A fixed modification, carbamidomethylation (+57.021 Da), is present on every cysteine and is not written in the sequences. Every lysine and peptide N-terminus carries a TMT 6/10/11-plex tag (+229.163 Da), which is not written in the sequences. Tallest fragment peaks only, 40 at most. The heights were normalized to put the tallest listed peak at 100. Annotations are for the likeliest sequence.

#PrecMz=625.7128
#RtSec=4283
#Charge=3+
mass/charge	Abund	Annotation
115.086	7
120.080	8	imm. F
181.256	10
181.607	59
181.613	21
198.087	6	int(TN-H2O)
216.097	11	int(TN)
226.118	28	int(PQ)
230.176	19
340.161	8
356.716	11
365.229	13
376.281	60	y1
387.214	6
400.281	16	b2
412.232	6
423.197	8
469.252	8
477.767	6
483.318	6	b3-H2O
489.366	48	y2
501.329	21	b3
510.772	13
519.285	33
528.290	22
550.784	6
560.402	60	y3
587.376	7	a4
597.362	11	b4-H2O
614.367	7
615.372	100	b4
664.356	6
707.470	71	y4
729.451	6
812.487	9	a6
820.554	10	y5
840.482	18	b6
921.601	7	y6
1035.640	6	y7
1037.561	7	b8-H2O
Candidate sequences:
1. AVTNPQNTLFAIK [99%]
Chemical formula: C80[13C]8H145N19[15N]2O23; Mass error: +7.2 ppm; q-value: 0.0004; Species: Escherichia coli

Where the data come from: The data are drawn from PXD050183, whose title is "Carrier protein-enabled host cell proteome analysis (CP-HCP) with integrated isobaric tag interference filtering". The sample analysed here came from Escherichia coli. Conditions of this sample: strain: DH5-alpha; material: cell lysate digest; medium: LB broth. Protein cleavage by trypsin. Data were collected with HCD fragmentation on Orbitrap Fusion.